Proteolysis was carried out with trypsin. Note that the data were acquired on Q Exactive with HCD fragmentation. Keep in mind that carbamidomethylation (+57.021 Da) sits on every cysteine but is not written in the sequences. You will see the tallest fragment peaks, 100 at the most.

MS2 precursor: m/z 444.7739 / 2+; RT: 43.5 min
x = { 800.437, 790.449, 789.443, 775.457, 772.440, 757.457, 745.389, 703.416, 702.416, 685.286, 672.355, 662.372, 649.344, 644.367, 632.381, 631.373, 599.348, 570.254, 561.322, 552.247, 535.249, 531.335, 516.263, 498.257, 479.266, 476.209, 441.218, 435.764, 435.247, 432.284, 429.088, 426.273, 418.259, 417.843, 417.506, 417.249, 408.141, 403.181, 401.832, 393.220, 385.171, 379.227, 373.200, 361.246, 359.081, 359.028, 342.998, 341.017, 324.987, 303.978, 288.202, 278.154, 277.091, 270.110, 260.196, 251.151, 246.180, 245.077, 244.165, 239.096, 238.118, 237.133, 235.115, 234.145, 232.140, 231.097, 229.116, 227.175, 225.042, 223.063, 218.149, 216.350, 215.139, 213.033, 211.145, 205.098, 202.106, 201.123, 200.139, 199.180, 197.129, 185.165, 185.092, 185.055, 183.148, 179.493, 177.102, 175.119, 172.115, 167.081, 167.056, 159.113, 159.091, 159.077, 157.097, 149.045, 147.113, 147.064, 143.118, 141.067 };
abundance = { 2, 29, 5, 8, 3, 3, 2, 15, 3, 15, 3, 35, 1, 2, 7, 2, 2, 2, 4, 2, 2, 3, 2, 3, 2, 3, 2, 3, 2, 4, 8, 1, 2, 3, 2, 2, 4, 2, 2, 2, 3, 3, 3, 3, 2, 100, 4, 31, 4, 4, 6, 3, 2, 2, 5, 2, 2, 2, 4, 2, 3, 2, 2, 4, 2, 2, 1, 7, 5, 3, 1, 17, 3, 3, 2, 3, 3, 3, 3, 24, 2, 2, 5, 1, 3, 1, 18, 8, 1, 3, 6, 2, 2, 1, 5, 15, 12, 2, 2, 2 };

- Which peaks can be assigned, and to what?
  147.113 is y1 | 260.196 is y2 | 361.246 is y3 | 432.284 is y4 | 561.322 is y5 | 662.372 is y6 | 775.457 is y7 | 227.175 is b2 | 644.367 is y6-H2O | 379.227 is y7-H2O²⁺ | 199.180 is a2 | 435.764 is p-H2O²⁺

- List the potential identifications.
  1. LLTEATLK (99%)

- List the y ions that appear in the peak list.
  y1, y2, y3, y4, y5, y6 and y7.

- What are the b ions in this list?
  b2.